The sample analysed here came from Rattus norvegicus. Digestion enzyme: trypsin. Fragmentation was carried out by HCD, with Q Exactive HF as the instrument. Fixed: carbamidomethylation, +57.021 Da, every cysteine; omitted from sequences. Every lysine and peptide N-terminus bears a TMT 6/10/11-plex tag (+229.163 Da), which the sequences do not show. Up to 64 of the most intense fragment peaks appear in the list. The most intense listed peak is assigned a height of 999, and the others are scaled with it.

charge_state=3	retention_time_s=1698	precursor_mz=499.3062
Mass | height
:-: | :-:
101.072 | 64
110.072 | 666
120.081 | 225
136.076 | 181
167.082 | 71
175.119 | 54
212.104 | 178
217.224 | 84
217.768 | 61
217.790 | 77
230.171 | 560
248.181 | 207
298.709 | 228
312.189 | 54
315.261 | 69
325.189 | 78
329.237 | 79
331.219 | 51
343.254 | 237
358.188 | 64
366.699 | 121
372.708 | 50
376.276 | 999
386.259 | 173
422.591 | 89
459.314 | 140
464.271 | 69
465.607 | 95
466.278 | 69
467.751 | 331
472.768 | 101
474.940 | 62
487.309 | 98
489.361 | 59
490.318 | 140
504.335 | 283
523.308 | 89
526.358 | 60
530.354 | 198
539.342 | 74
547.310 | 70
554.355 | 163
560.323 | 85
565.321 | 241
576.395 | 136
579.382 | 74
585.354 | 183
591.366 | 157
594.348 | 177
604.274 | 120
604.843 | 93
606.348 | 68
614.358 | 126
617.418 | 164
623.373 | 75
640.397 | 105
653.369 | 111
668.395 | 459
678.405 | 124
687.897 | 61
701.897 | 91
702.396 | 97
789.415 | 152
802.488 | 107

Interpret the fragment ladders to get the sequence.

A neutral mass of 1494.897 Da follows from the precursor at m/z 499.3062 with charge 3+.

y series, read from the C-terminus, beginning at water plus a proton (19.018):
y1 376.276: +357.258 = K(+229.16)
y2 504.335: +128.059 = Q
y3 617.418: +113.083 = L/I
Between the last y ion and the whole peptide (MH+): 878.49 = a stretch that the mass alone does not identify

With a proton (1.007) as the starting point, the b ladder from the N-terminus reads:
b1 329.237: +328.230 = V with the terminal +229.16
b2 386.259: +57.022 = G
b4 554.355: +168.096 = a gap that could be A + P
b5 668.395: +114.040 = N

Between the cleavages of b 668.395 and y 617.418, by the precursor mass: 211.10 = a gap that could be N + P

These steps get as far as VG{168.096}N{211.10}LQK, leaving the gaps open. Each L may be isoleucine.

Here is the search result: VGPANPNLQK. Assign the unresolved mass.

PA accounts for the 168.096 gap (calc. 168.090).
PN accounts for the 211.10 gap (calc. 211.096).
The whole peptide comes to 1494.892 Da, against 1494.897 measured.

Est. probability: 0.99
Ions assigned: y1 (376.276), y2 (504.335), y3 (617.418), b1 (329.237), b2 (386.259), b4 (554.355), b5 (668.395), y2-17 (487.309), y8-17^2 (547.310), a4 (526.358), a5 (640.397), int(PNL) (325.189), immonium Q (101.072), whole tag (230.171)